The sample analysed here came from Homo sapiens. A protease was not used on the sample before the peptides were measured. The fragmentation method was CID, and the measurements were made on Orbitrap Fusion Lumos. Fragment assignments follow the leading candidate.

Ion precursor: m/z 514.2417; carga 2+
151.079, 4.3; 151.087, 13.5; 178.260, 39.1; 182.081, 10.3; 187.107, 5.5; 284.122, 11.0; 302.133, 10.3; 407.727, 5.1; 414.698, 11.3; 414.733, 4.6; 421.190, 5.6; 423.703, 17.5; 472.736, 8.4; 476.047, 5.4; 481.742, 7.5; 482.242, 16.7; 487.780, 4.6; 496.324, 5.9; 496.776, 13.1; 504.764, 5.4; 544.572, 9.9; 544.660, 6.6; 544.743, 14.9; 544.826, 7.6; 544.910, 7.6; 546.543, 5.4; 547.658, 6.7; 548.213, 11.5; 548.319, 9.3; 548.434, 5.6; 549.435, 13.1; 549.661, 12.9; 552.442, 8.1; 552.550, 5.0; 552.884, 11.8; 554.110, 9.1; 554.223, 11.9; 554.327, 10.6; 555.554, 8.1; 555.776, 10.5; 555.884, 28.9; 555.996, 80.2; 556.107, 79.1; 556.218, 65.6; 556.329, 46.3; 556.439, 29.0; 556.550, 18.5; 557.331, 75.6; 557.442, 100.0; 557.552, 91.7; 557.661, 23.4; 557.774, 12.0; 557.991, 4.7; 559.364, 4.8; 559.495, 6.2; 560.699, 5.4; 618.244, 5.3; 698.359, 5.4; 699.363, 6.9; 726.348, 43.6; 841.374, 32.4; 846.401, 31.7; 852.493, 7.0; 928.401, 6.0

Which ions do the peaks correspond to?
182.081: y1 +Y | 726.348: y6 | 841.374: y7 +D | 421.190: y7 2+ | 928.401: y8 +S | 187.107: b2 +VS | 302.133: b3 +D | 699.363: b7 | 846.401: b8 +M(ox) | 423.703: b8 2+ | 284.122: b3-H2O | 414.698: b8-H2O 2+ | 482.242: p-CH4SO 2+

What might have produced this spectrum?
VSDPKATM(ox)Y (firm, 99%)

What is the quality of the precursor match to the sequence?
The calculated m/z is 514.2419, so the error is -0.3 ppm.